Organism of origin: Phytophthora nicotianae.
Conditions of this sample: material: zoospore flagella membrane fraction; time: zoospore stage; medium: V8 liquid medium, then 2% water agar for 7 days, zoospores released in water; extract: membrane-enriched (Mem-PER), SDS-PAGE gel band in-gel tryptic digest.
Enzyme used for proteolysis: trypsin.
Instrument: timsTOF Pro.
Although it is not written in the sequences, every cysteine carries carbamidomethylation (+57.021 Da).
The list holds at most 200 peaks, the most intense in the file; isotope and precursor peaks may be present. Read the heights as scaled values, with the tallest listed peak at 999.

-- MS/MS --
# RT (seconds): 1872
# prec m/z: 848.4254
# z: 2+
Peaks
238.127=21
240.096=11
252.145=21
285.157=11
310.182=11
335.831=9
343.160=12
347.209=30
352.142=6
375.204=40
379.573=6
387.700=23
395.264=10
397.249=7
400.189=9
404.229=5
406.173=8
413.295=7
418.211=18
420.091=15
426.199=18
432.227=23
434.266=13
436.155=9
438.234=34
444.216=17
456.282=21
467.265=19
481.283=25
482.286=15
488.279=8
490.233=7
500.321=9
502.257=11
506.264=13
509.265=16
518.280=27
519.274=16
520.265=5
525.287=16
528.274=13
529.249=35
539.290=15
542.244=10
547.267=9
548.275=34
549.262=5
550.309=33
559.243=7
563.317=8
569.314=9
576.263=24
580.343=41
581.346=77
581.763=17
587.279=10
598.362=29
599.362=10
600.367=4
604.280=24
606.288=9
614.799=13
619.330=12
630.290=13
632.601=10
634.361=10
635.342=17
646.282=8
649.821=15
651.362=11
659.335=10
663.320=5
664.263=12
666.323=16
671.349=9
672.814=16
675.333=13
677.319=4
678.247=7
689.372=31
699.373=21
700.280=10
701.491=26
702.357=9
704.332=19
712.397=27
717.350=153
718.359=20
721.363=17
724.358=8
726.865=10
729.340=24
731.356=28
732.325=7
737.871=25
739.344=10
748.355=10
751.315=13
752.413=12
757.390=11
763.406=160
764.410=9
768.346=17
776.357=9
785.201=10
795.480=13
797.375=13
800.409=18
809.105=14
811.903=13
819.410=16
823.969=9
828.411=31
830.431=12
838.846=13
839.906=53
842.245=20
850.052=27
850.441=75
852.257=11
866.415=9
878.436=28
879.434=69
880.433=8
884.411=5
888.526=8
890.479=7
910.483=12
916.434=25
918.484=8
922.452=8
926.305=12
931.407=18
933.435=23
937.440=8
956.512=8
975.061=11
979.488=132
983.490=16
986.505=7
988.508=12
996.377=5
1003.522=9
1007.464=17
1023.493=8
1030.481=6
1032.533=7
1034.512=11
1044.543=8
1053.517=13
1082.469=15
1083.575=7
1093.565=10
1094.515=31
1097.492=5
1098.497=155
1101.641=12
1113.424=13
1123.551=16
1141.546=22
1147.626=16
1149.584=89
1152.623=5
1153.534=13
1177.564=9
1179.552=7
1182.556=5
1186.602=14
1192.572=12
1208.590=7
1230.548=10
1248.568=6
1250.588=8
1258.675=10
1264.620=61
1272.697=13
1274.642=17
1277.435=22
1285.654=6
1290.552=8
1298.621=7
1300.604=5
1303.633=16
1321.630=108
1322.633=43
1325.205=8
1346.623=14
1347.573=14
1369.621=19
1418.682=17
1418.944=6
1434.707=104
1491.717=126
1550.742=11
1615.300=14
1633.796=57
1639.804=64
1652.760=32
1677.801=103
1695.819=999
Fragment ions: 310.182 y2, 438.234 y3, 763.406 y6, 878.436 y7, 979.488 y8, 490.233 y8^2, 1149.584 y10, 1264.620 y11, 1321.630 y12, 1434.707 y13, 1491.717 y14, 375.204 b4, 432.227 b5, 604.280 b7, 717.350 b8, 933.435 b10, 1030.481 b11, 1303.633 y12-18, 737.871 y14-17^2, 529.249 b6-18, 800.409 b9-18, 1369.621 b14-17, 347.209 a4, 404.229 a5, 839.906 precursor-17^2, 1695.819 precursor, 343.160 int. GIGN[+0.9840], 718.359 b8 13C, 764.410 y6 13C, 1322.633 y12 13C
Peptide: GFGIGN[+0.9840]GLTDPEVQYK
Reliability: almost certain
Calculated mass: 1694.8152 Da | Explained intensity: 47% | Order not fixed by the main ion series: G1-F2, E12-V13, Y15-K16